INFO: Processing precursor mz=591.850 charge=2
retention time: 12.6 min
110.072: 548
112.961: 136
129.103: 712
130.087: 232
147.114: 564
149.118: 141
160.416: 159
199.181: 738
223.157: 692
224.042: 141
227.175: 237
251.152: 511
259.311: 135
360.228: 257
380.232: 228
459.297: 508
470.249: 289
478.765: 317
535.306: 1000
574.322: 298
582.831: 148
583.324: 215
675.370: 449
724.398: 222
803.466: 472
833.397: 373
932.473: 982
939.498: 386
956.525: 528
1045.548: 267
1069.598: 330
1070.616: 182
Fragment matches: y1 +K 147.114, y4 +GGV 360.228, y5 +V 459.297, y6 +D 574.322, y7 +T 675.370, y8 +K 803.466, y9 +H(+15.99) 956.525, y9++ 478.765, y10 +L 1069.598, y10++ 535.306, b2 +IL 227.175, b3 +H(+15.99) 380.232, b6 +KTD 724.398, y1-H2O 129.103, y1-NH3 130.087, y9-NH3 939.498, y9-NH3++ 470.249, a2 199.181, immonium H 110.072
Potential peptides: {"ILH(+15.99)KTDVGGVK": "high, 90%"}
Mods: oxidation on H3
Formula: C52H91N15O16
Order not shown by the fragments: G8-V10

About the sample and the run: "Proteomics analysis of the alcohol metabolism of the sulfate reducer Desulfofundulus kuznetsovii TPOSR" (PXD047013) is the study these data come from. Organism(s): Desulfofundulus sp. TPOSR. Recorded for this sample: strain: TPOSR (DSM 110707); genome: GCF_011393055.1; material: cells; treatment: lactate (20 mM) as electron donor; time: mid-exponential phase. Digestion of the proteins employed trypsin. Run on Orbitrap Exploris 480, fragmented with HCD.